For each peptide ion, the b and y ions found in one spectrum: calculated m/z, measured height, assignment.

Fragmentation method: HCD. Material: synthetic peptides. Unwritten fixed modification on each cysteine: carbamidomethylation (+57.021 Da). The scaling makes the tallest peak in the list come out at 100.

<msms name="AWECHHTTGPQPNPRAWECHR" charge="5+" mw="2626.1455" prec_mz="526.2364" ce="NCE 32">
<data>
  <peak productMz="156.5926" h="1" annotation="y2 2+"/>
  <peak productMz="175.1190" h="13" annotation="y1"/>
  <peak productMz="236.6079" h="3" annotation="y3 2+"/>
  <peak productMz="258.1237" h="11" annotation="b2"/>
  <peak productMz="312.1779" h="4" annotation="y2"/>
  <peak productMz="371.1786" h="1" annotation="y8 3+"/>
  <peak productMz="441.5439" h="9" annotation="y10 3+"/>
  <peak productMz="461.6849" h="1" annotation="b7 2+"/>
  <peak productMz="472.2085" h="6" annotation="y3"/>
  <peak productMz="516.5810" h="2" annotation="y12 3+"/>
  <peak productMz="535.5881" h="2" annotation="y13 3+"/>
  <peak productMz="540.7194" h="18" annotation="b9 2+"/>
  <peak productMz="556.2643" h="38" annotation="y8 2+"/>
  <peak productMz="589.2458" h="8" annotation="b10 2+"/>
  <peak productMz="601.2511" h="2" annotation="y4"/>
  <peak productMz="613.2858" h="11" annotation="y9 2+"/>
  <peak productMz="614.2814" h="4" annotation="b16 3+"/>
  <peak productMz="648.6396" h="1" annotation="y16 3+"/>
  <peak productMz="661.8122" h="100" annotation="y10 2+"/>
  <peak productMz="676.3078" h="1" annotation="b17 3+"/>
  <peak productMz="694.3259" h="3" annotation="y17 3+"/>
  <peak productMz="719.3220" h="2" annotation="b18 3+"/>
  <peak productMz="725.8415" h="3" annotation="y11 2+"/>
  <peak productMz="747.6694" h="1" annotation="y18 3+"/>
  <peak productMz="774.3679" h="5" annotation="y12 2+"/>
  <peak productMz="787.3304" h="2" annotation="y5"/>
  <peak productMz="802.8786" h="7" annotation="y13 2+"/>
  <peak productMz="853.4024" h="3" annotation="y14 2+"/>
  <peak productMz="858.3676" h="2" annotation="y6"/>
  <peak productMz="903.9263" h="2" annotation="y15 2+"/>
  <peak productMz="1080.4316" h="1" annotation="b9"/>
</data>
</msms>

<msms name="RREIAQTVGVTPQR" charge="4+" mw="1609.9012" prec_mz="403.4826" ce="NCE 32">
<data>
  <peak productMz="157.1084" h="1" annotation="b2 2+"/>
  <peak productMz="175.1190" h="18" annotation="y1"/>
  <peak productMz="200.6188" h="15" annotation="y3 2+"/>
  <peak productMz="221.6297" h="4" annotation="b3 2+"/>
  <peak productMz="251.1426" h="5" annotation="y4 2+"/>
  <peak productMz="278.1717" h="3" annotation="b4 2+"/>
  <peak productMz="285.8314" h="1" annotation="b7 3+"/>
  <peak productMz="303.1775" h="9" annotation="y2"/>
  <peak productMz="313.2095" h="2" annotation="b2"/>
  <peak productMz="313.6903" h="14" annotation="b5 2+"/>
  <peak productMz="377.7196" h="30" annotation="b6 2+"/>
  <peak productMz="378.7218" h="3" annotation="y7 2+"/>
  <peak productMz="400.2303" h="77" annotation="y3"/>
  <peak productMz="404.5667" h="3" annotation="b11 3+"/>
  <peak productMz="428.2434" h="45" annotation="b7 2+"/>
  <peak productMz="429.2456" h="4" annotation="y8 2+"/>
  <peak productMz="442.2521" h="1" annotation="b3"/>
  <peak productMz="477.7776" h="12" annotation="b8 2+"/>
  <peak productMz="501.2780" h="24" annotation="y4"/>
  <peak productMz="506.2883" h="100" annotation="b9 2+"/>
  <peak productMz="555.3362" h="1" annotation="b4"/>
  <peak productMz="555.8226" h="18" annotation="b10 2+"/>
  <peak productMz="600.3464" h="3" annotation="y5"/>
  <peak productMz="606.3464" h="1" annotation="b11 2+"/>
  <peak productMz="626.3733" h="2" annotation="b5"/>
  <peak productMz="657.3679" h="33" annotation="y6"/>
  <peak productMz="754.4318" h="2" annotation="b6"/>
  <peak productMz="855.4796" h="1" annotation="b7"/>
  <peak productMz="1011.5694" h="4" annotation="b9"/>
</data>
</msms>

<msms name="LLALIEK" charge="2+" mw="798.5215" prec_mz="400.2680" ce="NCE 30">
<data>
  <peak productMz="147.1128" h="13" annotation="y1"/>
  <peak productMz="227.1754" h="27" annotation="b2"/>
  <peak productMz="276.1554" h="35" annotation="y2"/>
  <peak productMz="298.2125" h="31" annotation="b3"/>
  <peak productMz="343.7260" h="1" annotation="y6 2+"/>
  <peak productMz="389.2395" h="30" annotation="y3"/>
  <peak productMz="411.2966" h="4" annotation="b4"/>
  <peak productMz="502.3235" h="17" annotation="y4"/>
  <peak productMz="573.3607" h="100" annotation="y5"/>
  <peak productMz="686.4447" h="41" annotation="y6"/>
</data>
</msms>

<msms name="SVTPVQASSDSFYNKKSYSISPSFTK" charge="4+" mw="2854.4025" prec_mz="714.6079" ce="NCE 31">
<data>
  <peak productMz="147.1128" h="16" annotation="y1"/>
  <peak productMz="187.1077" h="100" annotation="b2"/>
  <peak productMz="248.1605" h="11" annotation="y2"/>
  <peak productMz="288.1554" h="41" annotation="b3"/>
  <peak productMz="290.1605" h="5" annotation="y5 2+"/>
  <peak productMz="333.6765" h="3" annotation="y6 2+"/>
  <peak productMz="395.2289" h="4" annotation="y3"/>
  <peak productMz="482.2609" h="7" annotation="y4"/>
  <peak productMz="550.6226" h="3" annotation="y14 3+"/>
  <peak productMz="579.3137" h="36" annotation="y5"/>
  <peak productMz="599.6454" h="5" annotation="y15 3+"/>
  <peak productMz="622.8297" h="8" annotation="y11 2+"/>
  <peak productMz="628.6561" h="9" annotation="y16 3+"/>
  <peak productMz="666.3457" h="41" annotation="y6"/>
  <peak productMz="666.9984" h="3" annotation="y17 3+"/>
  <peak productMz="686.8772" h="6" annotation="y12 2+"/>
  <peak productMz="725.0198" h="5" annotation="y19 3+"/>
  <peak productMz="743.8986" h="9" annotation="y13 2+"/>
  <peak productMz="748.6988" h="13" annotation="y20 3+"/>
  <peak productMz="770.4043" h="7" annotation="b8"/>
  <peak productMz="779.4298" h="12" annotation="y7"/>
  <peak productMz="791.3850" h="19" annotation="y21 3+"/>
  <peak productMz="792.0569" h="18" annotation="b22 3+"/>
  <peak productMz="825.4303" h="22" annotation="y14 2+"/>
  <peak productMz="856.7587" h="52" annotation="y23 3+"/>
  <peak productMz="857.4363" h="51" annotation="b9"/>
  <peak productMz="866.4618" h="17" annotation="y8"/>
  <peak productMz="890.4413" h="43" annotation="y24 3+"/>
  <peak productMz="898.9645" h="8" annotation="y15 2+"/>
  <peak productMz="942.4805" h="15" annotation="y16 2+"/>
  <peak productMz="999.9940" h="8" annotation="y17 2+"/>
  <peak productMz="1029.5251" h="12" annotation="y9"/>
  <peak productMz="1043.5100" h="17" annotation="y18 2+"/>
  <peak productMz="1087.0260" h="23" annotation="y19 2+"/>
  <peak productMz="1116.5571" h="19" annotation="y10"/>
  <peak productMz="1122.5446" h="29" annotation="y20 2+"/>
  <peak productMz="1186.5739" h="27" annotation="y21 2+"/>
  <peak productMz="1187.5817" h="22" annotation="b22 2+"/>
  <peak productMz="1236.1080" h="8" annotation="y22 2+"/>
  <peak productMz="1244.6521" h="11" annotation="y11"/>
</data>
</msms>

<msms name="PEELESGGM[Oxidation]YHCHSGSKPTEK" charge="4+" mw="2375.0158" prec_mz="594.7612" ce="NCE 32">
<data>
  <peak productMz="147.1128" h="27" annotation="y1"/>
  <peak productMz="227.1026" h="100" annotation="b2"/>
  <peak productMz="237.6316" h="4" annotation="y4 2+"/>
  <peak productMz="276.1554" h="6" annotation="y2"/>
  <peak productMz="356.1452" h="69" annotation="b3"/>
  <peak productMz="373.7058" h="2" annotation="y7 2+"/>
  <peak productMz="377.2031" h="3" annotation="y3"/>
  <peak productMz="417.2218" h="24" annotation="y8 2+"/>
  <peak productMz="423.1998" h="5" annotation="y11 3+"/>
  <peak productMz="469.2293" h="44" annotation="b4"/>
  <peak productMz="474.2558" h="47" annotation="y4"/>
  <peak productMz="477.5542" h="5" annotation="y12 3+"/>
  <peak productMz="515.2029" h="8" annotation="b13 3+"/>
  <peak productMz="526.5660" h="7" annotation="y13 3+"/>
  <peak productMz="544.2136" h="7" annotation="b14 3+"/>
  <peak productMz="545.5732" h="12" annotation="y14 3+"/>
  <peak productMz="564.5803" h="20" annotation="y15 3+"/>
  <peak productMz="565.7666" h="21" annotation="y10 2+"/>
  <peak productMz="593.5910" h="45" annotation="y16 3+"/>
  <peak productMz="598.2719" h="25" annotation="b5"/>
  <peak productMz="634.2960" h="28" annotation="y11 2+"/>
  <peak productMz="634.9297" h="5" annotation="b17 3+"/>
  <peak productMz="636.6052" h="13" annotation="y17 3+"/>
  <peak productMz="674.2999" h="18" annotation="y18 3+"/>
  <peak productMz="685.3039" h="6" annotation="b6"/>
  <peak productMz="689.3828" h="6" annotation="y6"/>
  <peak productMz="715.8277" h="40" annotation="y12 2+"/>
  <peak productMz="717.3141" h="25" annotation="y19 3+"/>
  <peak productMz="742.3254" h="6" annotation="b7"/>
  <peak productMz="743.9774" h="9" annotation="b20 3+"/>
  <peak productMz="746.4043" h="19" annotation="y7"/>
  <peak productMz="760.3283" h="12" annotation="y20 3+"/>
  <peak productMz="772.3007" h="8" annotation="b13 2+"/>
  <peak productMz="789.3454" h="7" annotation="y13 2+"/>
  <peak productMz="799.3469" h="5" annotation="b8"/>
  <peak productMz="817.8561" h="21" annotation="y14 2+"/>
  <peak productMz="833.4363" h="20" annotation="y8"/>
  <peak productMz="846.3669" h="38" annotation="y15 2+"/>
  <peak productMz="889.8829" h="69" annotation="y16 2+"/>
  <peak productMz="946.3823" h="9" annotation="b9"/>
  <peak productMz="954.4042" h="23" annotation="y17 2+"/>
  <peak productMz="970.4952" h="5" annotation="y9"/>
  <peak productMz="1010.9462" h="11" annotation="y18 2+"/>
  <peak productMz="1130.5259" h="5" annotation="y10"/>
</data>
</msms>

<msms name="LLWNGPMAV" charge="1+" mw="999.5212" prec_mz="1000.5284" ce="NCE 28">
<data>
  <peak productMz="227.1754" h="10" annotation="b2"/>
  <peak productMz="413.2547" h="16" annotation="b3"/>
  <peak productMz="417.2166" h="100" annotation="y4"/>
  <peak productMz="474.2381" h="69" annotation="y5"/>
  <peak productMz="527.2977" h="22" annotation="b4"/>
  <peak productMz="584.3191" h="29" annotation="b5"/>
  <peak productMz="588.2810" h="46" annotation="y6"/>
  <peak productMz="774.3604" h="50" annotation="y7"/>
  <peak productMz="812.4124" h="10" annotation="b7"/>
  <peak productMz="883.4495" h="28" annotation="b8"/>
  <peak productMz="887.4444" h="6" annotation="y8"/>
</data>
</msms>

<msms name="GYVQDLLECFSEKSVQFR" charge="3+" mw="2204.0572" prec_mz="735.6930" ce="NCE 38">
<data>
  <peak productMz="175.1190" h="97" annotation="y1"/>
  <peak productMz="221.0921" h="100" annotation="b2"/>
  <peak productMz="320.1605" h="18" annotation="b3"/>
  <peak productMz="322.1874" h="25" annotation="y2"/>
  <peak productMz="382.7243" h="5" annotation="y6 2+"/>
  <peak productMz="450.2459" h="24" annotation="y3"/>
  <peak productMz="490.7616" h="5" annotation="y8 2+"/>
  <peak productMz="549.3143" h="27" annotation="y4"/>
  <peak productMz="564.2958" h="8" annotation="y9 2+"/>
  <peak productMz="636.3464" h="80" annotation="y5"/>
  <peak productMz="644.3112" h="45" annotation="y10 2+"/>
  <peak productMz="708.8325" h="30" annotation="y11 2+"/>
  <peak productMz="764.4413" h="53" annotation="y6"/>
  <peak productMz="765.3745" h="28" annotation="y12 2+"/>
  <peak productMz="821.9165" h="17" annotation="y13 2+"/>
  <peak productMz="879.4300" h="18" annotation="y14 2+"/>
  <peak productMz="893.4839" h="36" annotation="y7"/>
  <peak productMz="980.5160" h="92" annotation="y8"/>
  <peak productMz="1127.5844" h="60" annotation="y9"/>
  <peak productMz="1287.6150" h="55" annotation="y10"/>
  <peak productMz="1416.6576" h="35" annotation="y11"/>
  <peak productMz="1529.7417" h="7" annotation="y12"/>
</data>
</msms>

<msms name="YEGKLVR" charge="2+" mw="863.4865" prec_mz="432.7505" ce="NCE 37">
<data>
  <peak productMz="175.1190" h="97" annotation="y1"/>
  <peak productMz="274.1874" h="22" annotation="y2"/>
  <peak productMz="286.6976" h="6" annotation="y5 2+"/>
  <peak productMz="293.1132" h="9" annotation="b2"/>
  <peak productMz="351.2189" h="4" annotation="y6 2+"/>
  <peak productMz="387.2714" h="34" annotation="y3"/>
  <peak productMz="515.3664" h="7" annotation="y4"/>
  <peak productMz="572.3879" h="100" annotation="y5"/>
  <peak productMz="701.4304" h="42" annotation="y6"/>
</data>
</msms>